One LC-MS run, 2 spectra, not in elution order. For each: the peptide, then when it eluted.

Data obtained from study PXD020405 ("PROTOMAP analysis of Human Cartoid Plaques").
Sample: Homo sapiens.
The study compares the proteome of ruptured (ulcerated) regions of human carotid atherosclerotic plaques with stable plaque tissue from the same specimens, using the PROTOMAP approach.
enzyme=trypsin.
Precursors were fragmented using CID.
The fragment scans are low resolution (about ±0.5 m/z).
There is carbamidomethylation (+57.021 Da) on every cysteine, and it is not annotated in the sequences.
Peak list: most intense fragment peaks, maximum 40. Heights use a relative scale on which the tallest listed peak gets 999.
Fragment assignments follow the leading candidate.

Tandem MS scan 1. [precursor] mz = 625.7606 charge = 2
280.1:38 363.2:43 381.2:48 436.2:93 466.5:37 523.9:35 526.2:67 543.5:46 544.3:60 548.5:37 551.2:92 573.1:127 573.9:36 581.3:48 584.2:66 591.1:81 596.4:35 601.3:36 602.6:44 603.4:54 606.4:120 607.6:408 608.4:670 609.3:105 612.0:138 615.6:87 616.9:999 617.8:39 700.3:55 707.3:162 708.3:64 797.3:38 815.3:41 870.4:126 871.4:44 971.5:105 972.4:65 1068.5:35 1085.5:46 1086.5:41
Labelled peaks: b2 = 280.1 | b3-H2O = 363.2 | b3 = 381.2 | y3 = 436.2 | b4-H2O = 526.2 | y9++ = 543.5 | b4 = 544.3 | y4 = 551.2 | b5-NH3 = 584.2 | b5 = 601.3 | precursor-H2O++ = 616.9 | b6 = 700.3 | y6 = 707.3 | y6 iso1 = 708.3 | b7-H2O = 797.3 | b7 = 815.3 | y7 = 870.4 | y7 iso1 = 871.4 | y8 = 971.5 | y8 iso1 = 972.4 | y9-NH3 = 1068.5 | y9 = 1085.5
Candidate: [Formyl]-HNTYGVDCEK
Estimated confidence: very likely
RT (min): 39.0

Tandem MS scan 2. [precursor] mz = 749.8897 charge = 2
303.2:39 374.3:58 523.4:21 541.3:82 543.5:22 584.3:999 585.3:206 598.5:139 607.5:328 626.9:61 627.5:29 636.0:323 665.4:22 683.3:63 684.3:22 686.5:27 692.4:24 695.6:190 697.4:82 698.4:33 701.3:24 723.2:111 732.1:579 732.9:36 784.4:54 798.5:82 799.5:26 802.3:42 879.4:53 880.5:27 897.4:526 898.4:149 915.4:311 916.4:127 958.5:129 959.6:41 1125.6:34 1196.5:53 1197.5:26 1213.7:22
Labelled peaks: y2 = 303.2 | y3 = 374.3 | b6-H2O = 523.4 | b6 = 541.3 | y5 = 584.3 | y5 iso1 = 585.3 | y11-H2O++ = 598.5 | y11++ = 607.5 | y12-H2O++ = 626.9 | y12++ = 636.0 | b7-H2O = 683.3 | y13++ = 692.4 | y6 = 697.4 | y6 iso1 = 698.4 | b7 = 701.3 | b8-H2O = 784.4 | y7 = 798.5 | y7 iso1 = 799.5 | b8 = 802.3 | b9-H2O = 897.4 | b9-H2O iso1 = 898.4 | b9 = 915.4 | b9 iso1 = 916.4 | y8 = 958.5 | y8 iso1 = 959.6 | b11 = 1125.6 | y11 = 1213.7
Candidate: [Formyl]-SLGPGTCTLPLAQR
Estimated confidence: very likely
RT (min): 103.9